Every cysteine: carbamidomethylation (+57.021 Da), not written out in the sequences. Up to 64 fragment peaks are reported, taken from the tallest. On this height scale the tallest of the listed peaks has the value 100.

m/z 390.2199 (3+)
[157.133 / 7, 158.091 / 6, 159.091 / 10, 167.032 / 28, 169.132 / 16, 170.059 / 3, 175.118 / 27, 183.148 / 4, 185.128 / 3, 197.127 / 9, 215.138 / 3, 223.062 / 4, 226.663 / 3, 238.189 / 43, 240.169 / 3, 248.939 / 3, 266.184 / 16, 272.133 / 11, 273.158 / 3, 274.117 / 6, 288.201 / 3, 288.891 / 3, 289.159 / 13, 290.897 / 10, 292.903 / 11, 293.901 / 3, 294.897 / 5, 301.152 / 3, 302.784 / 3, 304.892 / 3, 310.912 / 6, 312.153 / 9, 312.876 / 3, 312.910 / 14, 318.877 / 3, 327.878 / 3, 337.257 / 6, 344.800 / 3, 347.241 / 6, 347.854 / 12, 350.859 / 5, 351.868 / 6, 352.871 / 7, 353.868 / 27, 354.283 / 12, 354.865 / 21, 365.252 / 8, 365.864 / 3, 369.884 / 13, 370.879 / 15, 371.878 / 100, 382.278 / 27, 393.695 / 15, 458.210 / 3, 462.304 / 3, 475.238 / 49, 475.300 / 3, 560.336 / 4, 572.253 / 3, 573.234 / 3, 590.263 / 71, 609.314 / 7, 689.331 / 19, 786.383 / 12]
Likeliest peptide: (+42.01)-IKVPVDWNR (prob. 99%)
Modified residues: acetylation on the N-terminus | Calculated mass: 1167.6400 Da | Organism: Homo sapiens | Order not shown by the fragments: I1-V3
Ion assignments:
y1-17: 158.091
immonium W: 159.091
y1: 175.118
b2-18: 266.184
y2-17: 272.133
y2: 289.159
int. PVD: 312.153
b3-18: 365.252
y6^2+: 393.695
y3-17: 458.210
b4-18: 462.304
y3: 475.238
y4-18: 572.253
y4-17: 573.234
y4: 590.263
y5: 689.331
y6: 786.383

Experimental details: The sample was prepared from Homo sapiens. Recorded for this sample: material: monocyte culture supernatant (secretome); method: SDS-PAGE in-gel digest, nanoLC-MS/MS Q Exactive HCD, label-free. Digestion of the proteins employed trypsin. Ion dissociation was performed by HCD.